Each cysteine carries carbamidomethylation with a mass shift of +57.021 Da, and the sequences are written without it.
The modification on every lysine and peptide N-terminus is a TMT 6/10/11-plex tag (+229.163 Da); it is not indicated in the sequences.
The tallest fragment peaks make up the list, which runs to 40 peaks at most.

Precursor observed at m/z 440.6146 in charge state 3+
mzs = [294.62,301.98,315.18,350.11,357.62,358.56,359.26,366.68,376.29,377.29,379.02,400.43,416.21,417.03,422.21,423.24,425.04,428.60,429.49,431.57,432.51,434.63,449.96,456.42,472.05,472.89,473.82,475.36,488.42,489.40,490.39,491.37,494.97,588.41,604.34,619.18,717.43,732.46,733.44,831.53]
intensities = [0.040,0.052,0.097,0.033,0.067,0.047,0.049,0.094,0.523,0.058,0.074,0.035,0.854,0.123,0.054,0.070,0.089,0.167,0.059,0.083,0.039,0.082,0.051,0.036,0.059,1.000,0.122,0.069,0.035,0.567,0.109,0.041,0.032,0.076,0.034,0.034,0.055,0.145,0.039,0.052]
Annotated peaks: 472.89 [b8(2+)], 416.21 [b7(2+)], 489.40 [y2], 376.29 [y1], 732.46 [b6], 490.39 [y2 iso1], 366.68 [b6(2+)], 434.63 [precursor-18(3+)], 588.41 [y3], 377.29 [y1 iso1], 831.53 [b7], 359.26 [y1-17], 733.44 [b6 iso1]
Possible peptides: {"GSSASLVLK": 0.85, "M[+15.9949]ILDLLK": 0.10}
More than one sequence is compatible with the scan.
Mods: only the fixed ones; Molecular formula: C53[13C]8H108N12[15N]2O17; Precursor error: -0.5 ppm; Intensity explained: 68%; Cleavages seen: 3 of 8; Residues whose order the peaks leave open: G1-L6

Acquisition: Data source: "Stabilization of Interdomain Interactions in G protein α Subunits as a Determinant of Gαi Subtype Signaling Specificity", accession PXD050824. The biological material was derived from Homo sapiens. Digested with trypsin. Instrument: Orbitrap Fusion, CID. Fragment m/z values are accurate only to about 0.5.